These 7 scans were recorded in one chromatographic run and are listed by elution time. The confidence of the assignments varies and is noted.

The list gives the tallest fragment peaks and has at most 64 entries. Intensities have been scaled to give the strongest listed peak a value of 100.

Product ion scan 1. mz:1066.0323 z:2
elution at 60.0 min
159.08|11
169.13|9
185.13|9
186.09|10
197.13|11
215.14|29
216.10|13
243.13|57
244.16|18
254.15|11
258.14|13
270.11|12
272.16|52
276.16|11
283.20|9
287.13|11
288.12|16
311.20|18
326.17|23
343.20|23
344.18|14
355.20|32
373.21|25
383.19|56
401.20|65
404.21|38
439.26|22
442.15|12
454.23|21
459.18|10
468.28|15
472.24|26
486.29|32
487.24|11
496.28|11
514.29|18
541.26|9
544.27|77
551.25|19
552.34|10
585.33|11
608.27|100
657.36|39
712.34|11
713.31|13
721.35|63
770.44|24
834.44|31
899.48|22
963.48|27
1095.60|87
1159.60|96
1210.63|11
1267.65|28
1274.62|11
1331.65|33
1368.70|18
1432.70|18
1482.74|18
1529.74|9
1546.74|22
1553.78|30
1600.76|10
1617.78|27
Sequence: IETGIANTGDPVEIIGM[Oxidation]GAEK (99%)
Theoretical neutral mass: 2130.0515 Da
Backbone bonds with an ion: 16 of 20
Order not shown by the fragments: I1-E2, P11-V12, G18-A19, E20-K21
Matched peaks:
159.08|11 <internal TG>
169.13|9 <internal PV-CO>
185.13|9 <internal IA>
186.09|10 <internal AN>
197.13|11 <internal PV>
215.14|29 <a2>
216.10|13 <internal NT>
243.13|57 <b2>
244.16|18 <none>
254.15|11 <internal TGI-H2O>
258.14|13 <y2-H2O>
270.11|12 <internal GDP>
272.16|52 <internal TGI>
276.16|11 <y2>
283.20|9 <none>
287.13|11 <internal ANT>
288.12|16 <internal ETG>
311.20|18 <none>
326.17|23 <b3-H2O>
343.20|23 <internal TGIA>
344.18|14 <b3>
355.20|32 <none>
373.21|25 <a4>
383.19|56 <b4-H2O>
401.20|65 <b4>
404.21|38 <y4>
439.26|22 <internal PVEI>
442.15|12 <none>
454.23|21 <none>
459.18|10 <none>
468.28|15 <none>
472.24|26 <none>
486.29|32 <a5>
487.24|11 <none>
496.28|11 <b5-H2O>
514.29|18 <b5>
541.26|9 <none>
544.27|77 <y6-CH4SO>
551.25|19 <y5>
552.34|10 <internal PVEII>
585.33|11 <b6>
608.27|100 <y6>
657.36|39 <y7-CH4SO>
712.34|11 <none>
713.31|13 <none>
721.35|63 <y7>
770.44|24 <y8-CH4SO>
834.44|31 <y8>
899.48|22 <y9-CH4SO>
963.48|27 <y9>
1095.60|87 <y11-CH4SO>
1159.60|96 <y11>
1210.63|11 <y12-CH4SO>
1267.65|28 <y13-CH4SO>
1274.62|11 <y12>
1331.65|33 <y13>
1368.70|18 <y14-CH4SO>
1432.70|18 <y14>
1482.74|18 <y15-CH4SO>
1529.74|9 <none>
1546.74|22 <y15>
1553.78|30 <y16-CH4SO>
1600.76|10 <y16-NH3>
1617.78|27 <y16>

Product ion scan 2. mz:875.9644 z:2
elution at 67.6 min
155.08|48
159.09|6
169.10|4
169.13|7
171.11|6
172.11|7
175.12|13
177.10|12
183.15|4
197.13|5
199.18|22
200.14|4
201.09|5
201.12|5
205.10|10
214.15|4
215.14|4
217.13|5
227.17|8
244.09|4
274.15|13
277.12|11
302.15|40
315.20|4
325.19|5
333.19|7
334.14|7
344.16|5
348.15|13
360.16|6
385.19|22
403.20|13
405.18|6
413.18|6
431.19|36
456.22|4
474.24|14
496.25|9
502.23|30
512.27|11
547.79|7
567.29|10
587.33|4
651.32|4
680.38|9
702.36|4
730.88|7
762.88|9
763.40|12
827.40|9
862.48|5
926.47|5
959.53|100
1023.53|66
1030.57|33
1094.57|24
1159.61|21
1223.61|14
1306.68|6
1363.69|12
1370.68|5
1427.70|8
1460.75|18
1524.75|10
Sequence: LIPGFEAPVM[Oxidation]LAYSAR (99%)
Theoretical neutral mass: 1749.9124 Da
Backbone bonds with an ion: 13 of 15
Order not shown by the fragments: S14-A15
Matched peaks:
155.08|48 <none>
159.09|6 <none>
169.10|4 <none>
169.13|7 <none>
171.11|6 <none>
172.11|7 <none>
175.12|13 <y1>
177.10|12 <none>
183.15|4 <none>
197.13|5 <none>
199.18|22 <a2>
200.14|4 <none>
201.09|5 <none>
201.12|5 <none>
205.10|10 <none>
214.15|4 <none>
215.14|4 <none>
217.13|5 <none>
227.17|8 <b2>
244.09|4 <none>
274.15|13 <none>
277.12|11 <none>
302.15|40 <internal PGF>
315.20|4 <none>
325.19|5 <none>
333.19|7 <y3>
334.14|7 <internal GFE>
344.16|5 <internal PVM[Oxidation]>
348.15|13 <internal FEA>
360.16|6 <none>
385.19|22 <none>
403.20|13 <none>
405.18|6 <internal GFEA>
413.18|6 <none>
431.19|36 <internal PGFE>
456.22|4 <none>
474.24|14 <none>
496.25|9 <y4>
502.23|30 <internal PGFEA>
512.27|11 <y9++>
547.79|7 <y10++>
567.29|10 <y5>
587.33|4 <none>
651.32|4 <none>
680.38|9 <y6>
702.36|4 <none>
730.88|7 <y14-CH4SO++>
762.88|9 <y14++>
763.40|12 <none>
827.40|9 <y7>
862.48|5 <y8-CH4SO>
926.47|5 <y8>
959.53|100 <y9-CH4SO>
1023.53|66 <y9>
1030.57|33 <y10-CH4SO>
1094.57|24 <y10>
1159.61|21 <y11-CH4SO>
1223.61|14 <y11>
1306.68|6 <y12-CH4SO>
1363.69|12 <y13-CH4SO>
1370.68|5 <y12>
1427.70|8 <y13>
1460.75|18 <y14-CH4SO>
1524.75|10 <y14>

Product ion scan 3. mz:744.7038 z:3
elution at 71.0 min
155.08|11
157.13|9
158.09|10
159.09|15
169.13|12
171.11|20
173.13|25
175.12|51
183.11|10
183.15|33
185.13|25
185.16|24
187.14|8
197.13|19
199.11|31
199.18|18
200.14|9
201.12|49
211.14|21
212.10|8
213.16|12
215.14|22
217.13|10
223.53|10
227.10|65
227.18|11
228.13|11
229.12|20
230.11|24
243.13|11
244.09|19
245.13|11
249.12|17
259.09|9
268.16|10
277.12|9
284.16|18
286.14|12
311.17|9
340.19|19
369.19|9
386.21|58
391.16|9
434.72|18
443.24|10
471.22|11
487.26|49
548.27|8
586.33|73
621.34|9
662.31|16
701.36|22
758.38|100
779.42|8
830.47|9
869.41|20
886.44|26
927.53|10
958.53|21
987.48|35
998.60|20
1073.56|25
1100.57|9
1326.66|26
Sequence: TGLFENPFPELTQGDVTPGGR (98%)
Theoretical neutral mass: 2231.0859 Da
Backbone bonds with an ion: 12 of 20
Order not shown by the fragments: T1-E5, P7-F8, P9-E10, P18-G20
Matched peaks:
155.08|11 <none>
157.13|9 <none>
158.09|10 <y1-NH3>
159.09|15 <none>
169.13|12 <none>
171.11|20 <none>
173.13|25 <none>
175.12|51 <y1>
183.11|10 <none>
183.15|33 <none>
185.13|25 <none>
185.16|24 <none>
187.14|8 <none>
197.13|19 <none>
199.11|31 <none>
199.18|18 <none>
200.14|9 <none>
201.12|49 <none>
211.14|21 <none>
212.10|8 <internal PGG>
213.16|12 <none>
215.14|22 <none>
217.13|10 <none>
223.53|10 <none>
227.10|65 <none>
227.18|11 <none>
228.13|11 <none>
229.12|20 <none>
230.11|24 <none>
243.13|11 <none>
244.09|19 <none>
245.13|11 <none>
249.12|17 <none>
259.09|9 <none>
268.16|10 <none>
277.12|9 <none>
284.16|18 <none>
286.14|12 <none>
311.17|9 <none>
340.19|19 <internal PEL>
369.19|9 <y4-NH3>
386.21|58 <y4>
391.16|9 <internal FEN>
434.72|18 <y9-H2O++>
443.24|10 <none>
471.22|11 <internal PFPE>
487.26|49 <y5>
548.27|8 <b5>
586.33|73 <y6>
621.34|9 <none>
662.31|16 <b6>
701.36|22 <y7>
758.38|100 <y8>
779.42|8 <none>
830.47|9 <none>
869.41|20 <y9-NH3>
886.44|26 <y9>
927.53|10 <none>
958.53|21 <none>
987.48|35 <y10>
998.60|20 <none>
1073.56|25 <none>
1100.57|9 <y11>
1326.66|26 <y13>

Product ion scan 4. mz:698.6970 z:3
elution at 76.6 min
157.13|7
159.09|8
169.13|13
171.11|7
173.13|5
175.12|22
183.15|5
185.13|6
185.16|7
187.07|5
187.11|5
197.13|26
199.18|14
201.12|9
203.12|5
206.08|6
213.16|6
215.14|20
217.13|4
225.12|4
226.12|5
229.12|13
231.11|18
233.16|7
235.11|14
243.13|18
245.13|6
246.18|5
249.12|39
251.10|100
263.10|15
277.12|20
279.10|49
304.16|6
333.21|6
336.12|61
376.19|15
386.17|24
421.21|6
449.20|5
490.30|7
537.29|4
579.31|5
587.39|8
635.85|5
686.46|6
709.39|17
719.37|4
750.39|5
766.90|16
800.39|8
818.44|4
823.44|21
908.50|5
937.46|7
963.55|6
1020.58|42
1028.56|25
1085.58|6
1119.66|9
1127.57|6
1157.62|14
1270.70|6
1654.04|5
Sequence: DYGLLDFIEPIRAEESVK (99%)
Theoretical neutral mass: 2093.0681 Da
Backbone bonds with an ion: 11 of 17
Order not shown by the fragments: D1-Y2, P10-I11, R12-E15, V17-K18
Matched peaks:
157.13|7 <none>
159.09|8 <none>
169.13|13 <none>
171.11|7 <internal GL>
173.13|5 <none>
175.12|22 <none>
183.15|5 <none>
185.13|6 <none>
185.16|7 <none>
187.07|5 <none>
187.11|5 <internal SV>
197.13|26 <none>
199.18|14 <none>
201.12|9 <internal LD-CO>
203.12|5 <none>
206.08|6 <none>
213.16|6 <none>
215.14|20 <internal IE-CO>
217.13|4 <none>
225.12|4 <internal IE-H2O>
226.12|5 <none>
229.12|13 <internal LD>
231.11|18 <none>
233.16|7 <none>
235.11|14 <internal DF-CO>
243.13|18 <internal IE>
245.13|6 <none>
246.18|5 <y2>
249.12|39 <none>
251.10|100 <a2>
263.10|15 <internal DF>
277.12|20 <none>
279.10|49 <b2>
304.16|6 <none>
333.21|6 <y3>
336.12|61 <b3>
376.19|15 <internal LDF>
386.17|24 <none>
421.21|6 <a4>
449.20|5 <b4>
490.30|7 <none>
537.29|4 <none>
579.31|5 <y10++>
587.39|8 <none>
635.85|5 <y11++>
686.46|6 <none>
709.39|17 <y12++>
719.37|4 <none>
750.39|5 <none>
766.90|16 <y13++>
800.39|8 <none>
818.44|4 <y7>
823.44|21 <y14++>
908.50|5 <y16++>
937.46|7 <b8>
963.55|6 <none>
1020.58|42 <none>
1028.56|25 <y9>
1085.58|6 <none>
1119.66|9 <none>
1127.57|6 <none>
1157.62|14 <y10>
1270.70|6 <y11>
1654.04|5 <none>

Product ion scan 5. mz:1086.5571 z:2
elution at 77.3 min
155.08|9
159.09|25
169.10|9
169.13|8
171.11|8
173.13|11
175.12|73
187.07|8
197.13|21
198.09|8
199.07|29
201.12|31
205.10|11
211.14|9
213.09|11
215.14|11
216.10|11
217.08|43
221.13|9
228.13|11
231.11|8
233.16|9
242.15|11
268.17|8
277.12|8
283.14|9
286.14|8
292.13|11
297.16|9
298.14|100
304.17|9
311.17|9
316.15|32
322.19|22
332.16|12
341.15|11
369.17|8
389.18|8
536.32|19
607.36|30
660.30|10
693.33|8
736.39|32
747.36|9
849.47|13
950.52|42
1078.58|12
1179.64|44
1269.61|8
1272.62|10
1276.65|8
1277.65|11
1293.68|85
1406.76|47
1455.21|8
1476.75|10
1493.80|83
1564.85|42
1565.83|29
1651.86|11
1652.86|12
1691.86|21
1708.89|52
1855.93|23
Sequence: unidentified

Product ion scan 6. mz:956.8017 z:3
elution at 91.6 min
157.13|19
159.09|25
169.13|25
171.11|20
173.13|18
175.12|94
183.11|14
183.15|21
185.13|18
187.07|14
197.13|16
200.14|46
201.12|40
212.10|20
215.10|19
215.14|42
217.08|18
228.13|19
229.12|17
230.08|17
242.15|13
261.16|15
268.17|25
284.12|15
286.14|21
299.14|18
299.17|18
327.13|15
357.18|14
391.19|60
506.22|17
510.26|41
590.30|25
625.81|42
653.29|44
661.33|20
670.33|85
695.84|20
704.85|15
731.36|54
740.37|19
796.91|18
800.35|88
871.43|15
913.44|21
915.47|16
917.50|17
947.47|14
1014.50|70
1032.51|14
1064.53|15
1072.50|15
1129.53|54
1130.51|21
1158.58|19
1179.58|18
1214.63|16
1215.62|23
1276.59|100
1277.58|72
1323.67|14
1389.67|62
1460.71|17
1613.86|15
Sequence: VMRPGEPPTVDAASALFDTLFFDSER (99%)
Theoretical neutral mass: 2867.3800 Da
Backbone bonds with an ion: 15 of 25
Order not shown by the fragments: V1-E6, P7-D11, S24-E25
Matched peaks:
157.13|19 <internal AL-CO>
159.09|25 <none>
169.13|25 <none>
171.11|20 <none>
173.13|18 <internal TV-CO>
175.12|94 <y1>
183.11|14 <internal TV-H2O>
183.15|21 <none>
185.13|18 <internal AL>
187.07|14 <internal GE>
197.13|16 <internal TL-H2O>
200.14|46 <none>
201.12|40 <internal TV>
212.10|20 <none>
215.10|19 <internal VD>
215.14|42 <internal TL>
217.08|18 <internal DT>
228.13|19 <none>
229.12|17 <none>
230.08|17 <none>
242.15|13 <none>
261.16|15 <internal LF>
268.17|25 <none>
284.12|15 <internal PGE>
286.14|21 <internal VDA>
299.14|18 <none>
299.17|18 <none>
327.13|15 <none>
357.18|14 <internal VDAA>
391.19|60 <y3>
506.22|17 <y4>
510.26|41 <internal PPTVD>
590.30|25 <b11++>
625.81|42 <b12++>
653.29|44 <y5>
661.33|20 <b13++>
670.33|85 <b6>
695.84|20 <b14-H2O++>
704.85|15 <b14++>
731.36|54 <b15-H2O++>
740.37|19 <b15++>
796.91|18 <b16++>
800.35|88 <y6>
871.43|15 <none>
913.44|21 <y7>
915.47|16 <none>
917.50|17 <none>
947.47|14 <b9-H2O>
1014.50|70 <y8>
1032.51|14 <none>
1064.53|15 <none>
1072.50|15 <none>
1129.53|54 <y9>
1130.51|21 <none>
1158.58|19 <none>
1179.58|18 <b11>
1214.63|16 <none>
1215.62|23 <none>
1276.59|100 <y10>
1277.58|72 <none>
1323.67|14 <none>
1389.67|62 <y11>
1460.71|17 <y12>
1613.86|15 <none>

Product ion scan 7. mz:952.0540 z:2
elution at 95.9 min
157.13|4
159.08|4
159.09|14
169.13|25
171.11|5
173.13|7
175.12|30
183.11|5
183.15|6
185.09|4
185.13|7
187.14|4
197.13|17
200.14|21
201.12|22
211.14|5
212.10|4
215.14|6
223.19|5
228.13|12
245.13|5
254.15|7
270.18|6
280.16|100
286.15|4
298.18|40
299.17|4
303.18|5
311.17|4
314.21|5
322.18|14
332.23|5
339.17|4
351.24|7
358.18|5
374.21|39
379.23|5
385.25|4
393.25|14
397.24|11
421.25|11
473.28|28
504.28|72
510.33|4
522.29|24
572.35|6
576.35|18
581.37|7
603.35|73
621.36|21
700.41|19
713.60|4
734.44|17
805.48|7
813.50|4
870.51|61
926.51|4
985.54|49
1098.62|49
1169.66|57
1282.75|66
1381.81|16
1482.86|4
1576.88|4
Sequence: [Gln->pyro-Glu]-QIPVTVLALDGLQVVAQR (99%)
Theoretical neutral mass: 1902.0938 Da
Backbone bonds with an ion: 14 of 17
Order not shown by the fragments: Q1-P3, G11-L12
Matched peaks:
157.13|4 <internal LA-CO>
159.08|4 <none>
159.09|14 <none>
169.13|25 <none>
171.11|5 <internal GL>
173.13|7 <internal VT-CO>
175.12|30 <y1>
183.11|5 <internal VT-H2O>
183.15|6 <internal IP-CO>
185.09|4 <none>
185.13|7 <internal LA>
187.14|4 <none>
197.13|17 <a2>
200.14|21 <internal QV-CO>
201.12|22 <internal VT>
211.14|5 <internal IP>
212.10|4 <none>
215.14|6 <none>
223.19|5 <none>
228.13|12 <internal QV>
245.13|5 <none>
254.15|7 <none>
270.18|6 <internal VVA>
280.16|100 <internal PVT-H2O>
286.15|4 <none>
298.18|40 <internal PVT>
299.17|4 <internal GLQ>
303.18|5 <y2>
311.17|4 <none>
314.21|5 <internal TVL>
322.18|14 <b3>
332.23|5 <none>
339.17|4 <none>
351.24|7 <none>
358.18|5 <none>
374.21|39 <y3>
379.23|5 <none>
385.25|4 <internal TVLA>
393.25|14 <a4>
397.24|11 <internal PVTV>
421.25|11 <b4>
473.28|28 <y4>
504.28|72 <b5-H2O>
510.33|4 <internal PVTVL>
522.29|24 <b5>
572.35|6 <y5>
576.35|18 <none>
581.37|7 <internal PVTVLA>
603.35|73 <b6-H2O>
621.36|21 <b6>
700.41|19 <y6>
713.60|4 <none>
734.44|17 <b7>
805.48|7 <b8>
813.50|4 <none>
870.51|61 <y8>
926.51|4 <none>
985.54|49 <y9>
1098.62|49 <y10>
1169.66|57 <y11>
1282.75|66 <y12>
1381.81|16 <y13>
1482.86|4 <y14>
1576.88|4 <none>

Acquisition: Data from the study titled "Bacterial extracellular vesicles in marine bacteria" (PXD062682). Recorded for this sample: organism: marine metagenome; setting: surface seawater, about 6 m depth, South Pacific Ocean. The enzyme used for digestion was trypsin. The instrument in this experiment was Q Exactive HF; ions were fragmented by HCD.